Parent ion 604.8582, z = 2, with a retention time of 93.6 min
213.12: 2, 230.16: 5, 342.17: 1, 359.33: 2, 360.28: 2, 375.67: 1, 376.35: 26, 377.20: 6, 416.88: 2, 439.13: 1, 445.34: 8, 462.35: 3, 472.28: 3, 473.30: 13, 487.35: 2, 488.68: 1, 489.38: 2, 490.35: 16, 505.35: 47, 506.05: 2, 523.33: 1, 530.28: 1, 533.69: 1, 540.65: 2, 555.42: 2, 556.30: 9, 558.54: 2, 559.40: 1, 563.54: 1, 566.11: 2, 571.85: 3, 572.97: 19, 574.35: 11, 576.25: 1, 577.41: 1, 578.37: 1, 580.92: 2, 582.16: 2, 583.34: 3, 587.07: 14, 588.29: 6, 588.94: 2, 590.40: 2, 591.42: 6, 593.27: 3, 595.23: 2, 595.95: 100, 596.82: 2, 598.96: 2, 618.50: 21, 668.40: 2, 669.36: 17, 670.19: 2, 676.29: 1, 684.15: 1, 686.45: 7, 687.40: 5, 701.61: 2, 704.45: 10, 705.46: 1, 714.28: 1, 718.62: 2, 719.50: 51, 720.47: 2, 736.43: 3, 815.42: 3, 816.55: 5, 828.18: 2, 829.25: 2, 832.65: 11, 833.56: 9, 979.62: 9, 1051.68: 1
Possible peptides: {"QTFITLEK(tmt)": "almost certain"}
Modified residues: a TMT 6/10/11-plex tag on K8
Elemental formula: C53[13C]4H94N11[15N]O16
Precursor error: +0.3 ppm
Matched intensity: 69%
Protein: Telomere-associated protein RIF1 (RIF1, Q5UIP0)
Protein positions: 1219-1226
Species: Homo sapiens
Stretches of unproven order: Q1-T2
Peak annotations: 595.95: prec-H2O++, 719.50: y4, 505.35: y2, 376.35: y1, 618.50: y3, 490.35: b4, 473.30: b4-NH3, 574.35: b5-NH3, 832.65: y5, 704.45: b6, 979.62: y6, 686.45: b6-H2O, 591.42: b5, 377.20: b3, 230.16: b2, 816.55: b7-NH3, 462.35: a4, 472.28: b4-H2O, 815.42: b7-H2O, 720.47: y4 isotope, 701.61: y4-H2O, 416.88: y5++, 705.46: b6 isotope

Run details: The sample material stems from Homo sapiens. Protein cleavage by trypsin. Fragmentation was carried out by CID, with Orbitrap Fusion Lumos as the instrument. Fragment tolerance: 0.5 m/z.